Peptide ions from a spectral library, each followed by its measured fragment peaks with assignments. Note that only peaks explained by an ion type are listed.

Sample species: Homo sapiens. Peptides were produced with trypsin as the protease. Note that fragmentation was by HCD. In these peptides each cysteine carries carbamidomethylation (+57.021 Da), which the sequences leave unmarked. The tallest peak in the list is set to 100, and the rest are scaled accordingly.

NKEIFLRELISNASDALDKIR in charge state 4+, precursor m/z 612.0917
m/z:175.119 | ab:46 | label:y1; m/z:226.119 | ab:48 | label:b2-NH3; m/z:322.708 | ab:18 | label:y5^2
m/z:358.225 | ab:40 | label:y6^2; m/z:415.741 | ab:19 | label:y7^2; m/z:416.300 | ab:34 | label:y3
m/z:531.327 | ab:100 | label:y4; m/z:572.328 | ab:15 | label:b9^2; m/z:583.578 | ab:17 | label:y20^4
m/z:607.838 | ab:56 | label:prec-NH3^4; m/z:608.088 | ab:33 | label:prec-NH3^4 13C; m/z:644.410 | ab:68 | label:y5
m/z:692.060 | ab:16 | label:y18^3; m/z:692.397 | ab:32 | label:y18^3 13C; m/z:715.444 | ab:50 | label:y6
m/z:729.412 | ab:56 | label:b12^2; m/z:735.078 | ab:72 | label:y19^3; m/z:830.479 | ab:87 | label:y7
m/z:865.952 | ab:16 | label:b15^2; m/z:917.508 | ab:78 | label:y8; m/z:1189.629 | ab:18 | label:y11
Posterior probability: 0.99